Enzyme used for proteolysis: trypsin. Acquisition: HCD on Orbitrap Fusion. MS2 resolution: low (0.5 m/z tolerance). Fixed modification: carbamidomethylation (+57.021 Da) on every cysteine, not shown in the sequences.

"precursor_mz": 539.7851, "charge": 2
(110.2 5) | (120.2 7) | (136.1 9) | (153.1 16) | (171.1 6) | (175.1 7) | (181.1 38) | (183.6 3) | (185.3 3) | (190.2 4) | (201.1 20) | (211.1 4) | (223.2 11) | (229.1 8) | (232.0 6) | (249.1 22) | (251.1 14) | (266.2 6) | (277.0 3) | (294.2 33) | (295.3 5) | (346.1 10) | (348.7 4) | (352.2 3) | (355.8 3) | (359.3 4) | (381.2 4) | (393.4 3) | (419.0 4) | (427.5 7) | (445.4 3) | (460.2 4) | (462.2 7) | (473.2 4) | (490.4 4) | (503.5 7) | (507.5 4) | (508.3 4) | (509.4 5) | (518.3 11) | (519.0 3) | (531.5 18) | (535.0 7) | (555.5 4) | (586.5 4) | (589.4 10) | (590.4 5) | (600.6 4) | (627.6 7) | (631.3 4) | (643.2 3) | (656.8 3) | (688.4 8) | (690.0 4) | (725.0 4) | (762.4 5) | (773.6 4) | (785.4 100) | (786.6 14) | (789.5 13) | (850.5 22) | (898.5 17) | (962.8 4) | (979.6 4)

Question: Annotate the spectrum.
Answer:
mz,ion
785.4,y(7)
181.1,b(1)
294.2,b(2)
898.5,y(8)
153.1,a(1)
786.6,y(7) isotope
589.4,b(5) or y(5)
688.4,y(6)
175.1,y(1)
266.2,a(2)
232.0,y(2)
110.2,Imm-H

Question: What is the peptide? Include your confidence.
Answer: {"(+43.01)-HLPVVEEGR": "85%"}